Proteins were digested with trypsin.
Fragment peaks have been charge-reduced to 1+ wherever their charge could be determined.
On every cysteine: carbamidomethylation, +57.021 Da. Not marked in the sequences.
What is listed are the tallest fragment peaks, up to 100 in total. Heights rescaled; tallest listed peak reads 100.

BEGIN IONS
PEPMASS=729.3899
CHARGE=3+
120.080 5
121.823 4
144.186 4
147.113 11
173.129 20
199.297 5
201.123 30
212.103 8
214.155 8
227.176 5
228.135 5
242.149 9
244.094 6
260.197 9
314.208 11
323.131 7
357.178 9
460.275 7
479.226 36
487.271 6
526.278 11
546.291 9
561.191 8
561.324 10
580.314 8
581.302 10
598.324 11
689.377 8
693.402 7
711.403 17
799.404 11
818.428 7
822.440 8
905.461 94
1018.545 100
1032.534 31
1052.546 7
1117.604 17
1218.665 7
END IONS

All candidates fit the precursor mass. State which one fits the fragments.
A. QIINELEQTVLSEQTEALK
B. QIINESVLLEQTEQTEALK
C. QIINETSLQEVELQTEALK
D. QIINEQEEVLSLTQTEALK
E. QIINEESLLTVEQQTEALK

A, sequence QIINELEQTVLSEQTEALK.

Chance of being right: 0.99
Assignments: y9+ 1018.545; y8+ 905.461; int TV 201.123; int TV-CO 173.129; y10+ 1117.604; b6+ 711.403; y1+ 147.113; b5+ 598.324; y3-NH3+ 314.208; b5-NH3+ 581.302; y5+ 561.324; y2+ 260.197; int INE 357.178; b2+ 242.149; b7-H2O+ 822.440; b5-H2O+ 580.314; a2+ 214.155; y6+ 689.377; y7+ 818.428; y4+ 460.275; y11+ 1218.665; b6-H2O+ 693.402; b9-NH3+ 1052.546; int NE 244.094; int II 227.176; int IN 228.135